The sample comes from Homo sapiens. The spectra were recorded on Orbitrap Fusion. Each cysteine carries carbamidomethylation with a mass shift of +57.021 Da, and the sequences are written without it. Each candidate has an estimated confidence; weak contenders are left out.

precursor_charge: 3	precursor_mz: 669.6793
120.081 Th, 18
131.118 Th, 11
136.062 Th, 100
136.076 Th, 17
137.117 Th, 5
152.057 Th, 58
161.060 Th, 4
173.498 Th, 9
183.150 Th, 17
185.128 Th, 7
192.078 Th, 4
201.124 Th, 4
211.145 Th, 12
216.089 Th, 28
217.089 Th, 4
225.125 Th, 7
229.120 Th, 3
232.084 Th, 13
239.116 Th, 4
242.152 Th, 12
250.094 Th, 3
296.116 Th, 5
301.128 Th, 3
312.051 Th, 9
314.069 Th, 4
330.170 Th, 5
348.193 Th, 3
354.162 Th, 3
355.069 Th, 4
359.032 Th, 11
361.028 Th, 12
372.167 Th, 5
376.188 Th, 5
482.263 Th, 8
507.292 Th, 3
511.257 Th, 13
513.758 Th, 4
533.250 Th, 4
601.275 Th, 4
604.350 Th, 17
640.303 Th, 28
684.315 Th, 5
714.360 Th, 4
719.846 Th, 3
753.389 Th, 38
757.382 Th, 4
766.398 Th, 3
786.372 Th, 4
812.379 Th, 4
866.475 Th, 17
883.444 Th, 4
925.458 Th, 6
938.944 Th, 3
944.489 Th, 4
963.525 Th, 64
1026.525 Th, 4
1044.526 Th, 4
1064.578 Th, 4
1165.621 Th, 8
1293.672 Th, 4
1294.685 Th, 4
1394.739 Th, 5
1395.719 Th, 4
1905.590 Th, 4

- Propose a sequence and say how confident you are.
  LQAYHTQTTPLIEYYR[Label:13C(6)15N(4)] (firm)

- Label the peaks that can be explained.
  963.525 [y7]; 753.389 [y5]; 640.303 [y4]; 136.076 [immonium Y]; 866.475 [y6]; 511.257 [y3]; 242.152 [b2]; 482.263 [y7^2+]; 1165.621 [y9]; 185.128 [y1]; 225.125 [b2-NH3]; 925.458 [b8-H2O]; 372.167 [int(AYH)]; 1394.739 [y11]; 1294.685 [y10 isotope]; 513.758 [b9-H2O^2+]; 1395.719 [y11 isotope]; 1293.672 [y10]; 757.382 [y12-H2O^2+]; 1064.578 [y8]; 714.360 [b6]; 1044.526 [b9]; 883.444 [y14^2+]; 1026.525 [b9-H2O]; 348.193 [y2]; 766.398 [y12^2+]

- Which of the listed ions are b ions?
  b2, b6 and b9.

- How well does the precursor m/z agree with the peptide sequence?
  The error is +1.2 ppm, given a calculated m/z of 669.6785.

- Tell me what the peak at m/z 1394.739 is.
  You are looking at y11 at m/z 1394.739, which corresponds to the last 11 residues (TQTTPLIEYYR), charge 1+.